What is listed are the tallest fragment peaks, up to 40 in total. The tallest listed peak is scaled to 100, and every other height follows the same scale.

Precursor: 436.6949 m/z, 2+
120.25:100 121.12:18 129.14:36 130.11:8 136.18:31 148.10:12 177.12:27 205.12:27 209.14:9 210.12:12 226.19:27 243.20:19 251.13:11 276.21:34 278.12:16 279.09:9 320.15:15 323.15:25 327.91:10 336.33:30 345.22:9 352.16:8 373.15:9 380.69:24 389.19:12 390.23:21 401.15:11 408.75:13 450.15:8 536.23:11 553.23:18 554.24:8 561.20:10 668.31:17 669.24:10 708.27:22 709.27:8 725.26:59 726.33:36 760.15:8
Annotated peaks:
136.18: Y immonium
148.10: y1
177.12: a2
205.12: b2
276.21: y2
320.15: b3
373.15: y3-17
390.23: y3
536.23: y4-17
553.23: y4
554.24: y4 isotope
668.31: y5
708.27: b6-17 or y6-17
725.26: y6
726.33: y6 isotope
Best match: FGDYNKE
Match confidence: confident, 99%
PTMs: none
Formula: C39H53N9O14
Theoretical neutral mass: 871.3712 Da
Precursor error: +4.6 ppm
Explained intensity: 43%
Precursor neutral mass: 871.375 Da
Cleavage: one end was not made by the enzyme

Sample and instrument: Organism(s): Sus scrofa domesticus. Conditions of this sample: strain: Duroc; material: seminal plasma extracellular vesicles; method: nano-LC C18, Orbitrap Fusion Lumos, positive mode, data-dependent acquisition. Cleavage enzyme: trypsin. Fragmentation = HCD. Fragment m/z values are accurate only to about 0.5.